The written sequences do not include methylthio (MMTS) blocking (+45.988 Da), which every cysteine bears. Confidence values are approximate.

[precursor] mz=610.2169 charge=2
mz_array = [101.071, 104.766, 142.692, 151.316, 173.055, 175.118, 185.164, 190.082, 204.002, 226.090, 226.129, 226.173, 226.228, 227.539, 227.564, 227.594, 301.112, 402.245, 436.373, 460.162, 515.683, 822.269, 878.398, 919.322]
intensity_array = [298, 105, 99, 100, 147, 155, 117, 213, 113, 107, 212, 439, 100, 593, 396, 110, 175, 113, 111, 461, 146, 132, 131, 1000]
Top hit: DGQPCMDHDR
Probability correct: 0.90
Modified residues: only the fixed ones
Molecular formula: C45H70N16O18S3
Protein match: Leucine--tRNA ligase, cytoplasmic (LARS1, Q9P2J5)
Location: 244-253
Measured neutral mass: 1218.419 Da
Fragment matches: y1 +R = 175.12, y6 = 822.27, y7 +P = 919.32, y7++ = 460.16, b2 +DG = 173.06, b3 +Q = 301.11, y8-NH3++ = 515.68, Q immonium = 101.07

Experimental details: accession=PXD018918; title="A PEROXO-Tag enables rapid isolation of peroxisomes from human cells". Sample: Homo sapiens. Sample conditions: strain: HEK293T; material: whole-cell lysate; extract: none (whole-cell digest); pool: Control-PEROXO and HA-PEROXO cells combined, high pH fractionated. Digested with trypsin. These spectra were measured on Q Exactive HF-X.